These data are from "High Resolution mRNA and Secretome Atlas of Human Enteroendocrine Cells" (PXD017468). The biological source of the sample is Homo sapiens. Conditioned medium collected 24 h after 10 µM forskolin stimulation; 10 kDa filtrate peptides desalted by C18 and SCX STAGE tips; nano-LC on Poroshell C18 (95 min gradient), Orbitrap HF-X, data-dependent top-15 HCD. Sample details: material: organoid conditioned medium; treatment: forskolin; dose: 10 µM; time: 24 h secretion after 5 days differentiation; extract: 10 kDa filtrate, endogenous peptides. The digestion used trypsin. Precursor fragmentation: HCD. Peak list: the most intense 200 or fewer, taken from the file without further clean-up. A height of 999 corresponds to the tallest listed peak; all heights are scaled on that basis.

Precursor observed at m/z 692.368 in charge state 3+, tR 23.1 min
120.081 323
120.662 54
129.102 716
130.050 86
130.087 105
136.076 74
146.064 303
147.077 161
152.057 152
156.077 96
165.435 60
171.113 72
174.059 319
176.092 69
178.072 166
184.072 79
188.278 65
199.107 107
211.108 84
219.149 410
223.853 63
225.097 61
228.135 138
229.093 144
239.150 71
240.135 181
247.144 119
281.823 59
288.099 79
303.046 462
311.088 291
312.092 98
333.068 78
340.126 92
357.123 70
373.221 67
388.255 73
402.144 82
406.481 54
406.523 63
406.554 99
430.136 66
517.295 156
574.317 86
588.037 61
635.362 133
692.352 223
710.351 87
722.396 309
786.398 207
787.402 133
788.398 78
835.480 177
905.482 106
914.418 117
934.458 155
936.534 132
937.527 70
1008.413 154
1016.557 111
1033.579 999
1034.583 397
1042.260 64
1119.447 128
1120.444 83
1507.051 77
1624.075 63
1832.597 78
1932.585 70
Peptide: [+42.0106]-MNNQKQQKPTLSGQRFK (prob. 99%)
Monoisotopic mass: 2074.0742 Da; Matched intensity: 43%; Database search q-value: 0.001; Source protein: eIF5-mimic protein 2 (BZW1, Q7L1Q6)
Fragment assignments: 120.081 = immonium F; 129.102 = y(1)-H2O; 130.087 = y(1)-NH3; 146.064 = a(1); 174.059 = b(1); 288.099 = b(2); 402.144 = b(3); 517.295 = y(9)²⁺; 635.362 = y(5); 722.396 = y(6); 835.480 = y(7); 914.418 = b(7); 936.534 = y(8); 1016.557 = y(9)-NH3; 1033.579 = y(9); 1034.583 = y(9)+i